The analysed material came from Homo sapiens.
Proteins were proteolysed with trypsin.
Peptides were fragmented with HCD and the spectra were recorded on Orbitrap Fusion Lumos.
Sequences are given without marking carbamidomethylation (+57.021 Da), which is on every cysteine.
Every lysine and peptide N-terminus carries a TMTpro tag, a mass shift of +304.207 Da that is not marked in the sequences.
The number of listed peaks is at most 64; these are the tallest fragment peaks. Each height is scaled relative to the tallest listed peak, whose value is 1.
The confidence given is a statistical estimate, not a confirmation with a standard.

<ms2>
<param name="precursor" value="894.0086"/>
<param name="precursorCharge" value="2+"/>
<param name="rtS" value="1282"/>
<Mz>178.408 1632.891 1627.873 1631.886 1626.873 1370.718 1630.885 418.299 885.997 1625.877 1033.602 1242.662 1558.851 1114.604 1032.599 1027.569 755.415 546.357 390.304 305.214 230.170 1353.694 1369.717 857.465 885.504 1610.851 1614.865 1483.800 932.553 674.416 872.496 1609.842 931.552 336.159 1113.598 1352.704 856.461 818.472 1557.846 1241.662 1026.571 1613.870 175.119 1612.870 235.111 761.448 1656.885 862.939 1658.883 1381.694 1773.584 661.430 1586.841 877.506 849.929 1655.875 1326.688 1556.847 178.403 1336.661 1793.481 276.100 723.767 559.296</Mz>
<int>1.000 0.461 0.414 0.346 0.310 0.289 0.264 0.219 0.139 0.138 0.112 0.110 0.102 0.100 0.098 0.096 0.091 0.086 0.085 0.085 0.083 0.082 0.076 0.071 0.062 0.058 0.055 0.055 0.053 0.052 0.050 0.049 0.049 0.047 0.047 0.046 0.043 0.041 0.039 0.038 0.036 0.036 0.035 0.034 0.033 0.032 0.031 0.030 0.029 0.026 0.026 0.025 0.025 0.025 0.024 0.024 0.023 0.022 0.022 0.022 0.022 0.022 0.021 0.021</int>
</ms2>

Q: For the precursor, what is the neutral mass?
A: Neutral mass = 2 × (m/z − 1.00728) = 1786.003 Da.

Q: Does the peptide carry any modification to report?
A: No.

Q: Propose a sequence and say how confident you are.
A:
1) IQQSGLTPVQAQGR: 99%

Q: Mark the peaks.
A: 175.119 (y1); 559.296 (y5); 755.415 (y7); 856.461 (y8); 1026.571 (y10); 1113.598 (y11); 1241.662 (y12); 1369.717 (y13); 418.299 (b1); 546.357 (b2); 674.416 (b3); 761.448 (b4); 818.472 (b5); 931.552 (b6); 1032.599 (b7); 390.304 (a1); 305.214 (whole tag); 932.553 (b6 M+1); 1033.602 (b7 M+1)

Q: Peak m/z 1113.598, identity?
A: m/z 1113.598 = y11; the last 11 residues (SGLTPVQAQGR), charge 1+.